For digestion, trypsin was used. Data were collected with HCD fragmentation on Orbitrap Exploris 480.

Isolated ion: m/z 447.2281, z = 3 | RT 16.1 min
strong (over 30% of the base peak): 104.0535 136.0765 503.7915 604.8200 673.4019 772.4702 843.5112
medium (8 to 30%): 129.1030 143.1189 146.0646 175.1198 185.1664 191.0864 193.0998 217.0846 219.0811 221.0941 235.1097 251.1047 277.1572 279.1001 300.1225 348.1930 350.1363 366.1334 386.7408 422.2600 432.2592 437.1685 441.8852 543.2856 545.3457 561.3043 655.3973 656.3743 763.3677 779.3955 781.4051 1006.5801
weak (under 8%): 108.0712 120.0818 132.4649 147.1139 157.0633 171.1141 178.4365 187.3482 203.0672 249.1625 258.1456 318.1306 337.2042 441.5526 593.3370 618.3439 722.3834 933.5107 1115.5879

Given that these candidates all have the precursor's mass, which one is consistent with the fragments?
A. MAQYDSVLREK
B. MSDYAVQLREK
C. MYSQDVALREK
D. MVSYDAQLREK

Select B (MSDYAVQLREK).

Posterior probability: 0.90
Assigned peaks: 104.0535: imm. M | 129.1030: y1-18 | 136.0765: imm. Y | 143.1189: internal AV-28 | 147.1139: y1 | 171.1141: internal AV | 191.0864: a2 | 203.0672: internal SD | 219.0811: b2 | 235.1097: internal YA | 251.1047: internal DY-28 | 258.1456: y2-18 | 279.1001: internal DY | 337.2042: y5(2+) | 350.1363: internal DYA | 366.1334: internal SDY | 386.7408: y6(2+) | 422.2600: y7(2+) | 432.2592: y3 | 437.1685: internal SDYA | 441.5526: precursor-17(3+) | 503.7915: y8(2+) | 545.3457: y4 | 561.3043: y9(2+) | 604.8200: y10(2+) | 655.3973: y5-18 | 656.3743: y5-17 | 673.4019: y5 | 772.4702: y6 | 843.5112: y7 | 1006.5801: y8